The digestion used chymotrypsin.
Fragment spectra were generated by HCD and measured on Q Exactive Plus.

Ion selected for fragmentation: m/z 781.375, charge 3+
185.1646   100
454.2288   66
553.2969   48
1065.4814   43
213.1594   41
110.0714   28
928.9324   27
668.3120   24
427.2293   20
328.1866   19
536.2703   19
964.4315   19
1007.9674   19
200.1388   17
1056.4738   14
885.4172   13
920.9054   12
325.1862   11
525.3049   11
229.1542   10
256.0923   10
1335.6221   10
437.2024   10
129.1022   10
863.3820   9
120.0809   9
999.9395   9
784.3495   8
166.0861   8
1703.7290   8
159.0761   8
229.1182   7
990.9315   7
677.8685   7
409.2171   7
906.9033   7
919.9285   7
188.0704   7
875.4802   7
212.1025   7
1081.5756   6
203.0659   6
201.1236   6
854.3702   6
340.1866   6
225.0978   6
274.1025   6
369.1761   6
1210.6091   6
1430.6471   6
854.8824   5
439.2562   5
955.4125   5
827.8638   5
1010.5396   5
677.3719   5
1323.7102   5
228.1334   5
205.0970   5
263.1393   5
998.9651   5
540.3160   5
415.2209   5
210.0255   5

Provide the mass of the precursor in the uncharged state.
Result 2341.103 Da; calc: (m/z − 1.00728) × 3.

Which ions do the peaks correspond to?
H immonium	110.0714
internal-SA	159.0761
a2+	185.1646
internal-LD-CO	201.1236
internal-DS	203.0659
b2+	213.1594
internal-HS	225.0978
internal-LD	229.1182
internal-DSA-H2O	256.0923
internal-DSA	274.1025
b3+	328.1866
y4-H2O+	409.2171
b4+	415.2209
y4+	427.2293
y5+	540.3160
y16++	885.4172
y17-H2O++	919.9285
y17++	928.9324
y19-H2O++	998.9651
y19++	1007.9674
y9+	1010.5396
y20-H2O++	1056.4738
y20++	1065.4814
y10+	1081.5756
y11+	1210.6091
y12+	1323.7102

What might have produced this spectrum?
VLDSASSEDDLEAARNELHSAL (0.99)